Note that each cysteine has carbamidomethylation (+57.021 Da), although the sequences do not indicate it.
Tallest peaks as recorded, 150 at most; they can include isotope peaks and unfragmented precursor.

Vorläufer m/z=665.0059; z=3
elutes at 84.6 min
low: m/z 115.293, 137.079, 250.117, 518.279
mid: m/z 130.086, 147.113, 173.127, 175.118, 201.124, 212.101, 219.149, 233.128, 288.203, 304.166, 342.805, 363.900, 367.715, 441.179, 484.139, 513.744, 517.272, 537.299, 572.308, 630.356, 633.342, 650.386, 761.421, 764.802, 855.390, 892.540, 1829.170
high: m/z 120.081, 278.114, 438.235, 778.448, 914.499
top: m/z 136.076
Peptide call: YNYVTSPNYLQLVSGFK, very strong, 99%
Modified residues: none; Molecular formula: C94H137N21O27; Matched intensity: 67%; Bond coverage: 8 of 16; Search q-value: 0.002; Neutral mass: 1991.996 Da; Residues the ladder does not order: Y1-N2, V4-S6, P7-L10, S14-F16
Peak annotations:
120.081,immonium F
130.086,y1-NH3
136.076,immonium Y
137.079,immonium Y M+1
147.113,y1
173.127,int. VT-CO
201.124,int. VT
212.101,int. PN
250.117,a2
278.114,b2
438.235,y4
441.179,b3
537.299,y5
633.342,y11 2+
650.386,y6
761.421,y7-NH3
778.448,y7

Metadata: Species: Drosophila melanogaster. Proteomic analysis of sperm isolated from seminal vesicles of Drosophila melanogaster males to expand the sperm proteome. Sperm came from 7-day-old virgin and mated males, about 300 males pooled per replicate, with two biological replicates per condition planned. Sample conditions: strain: w1118; material: sperm from seminal vesicles; time: 7 days old; medium: cornmeal medium. Digest: trypsin. The data come from Q Exactive.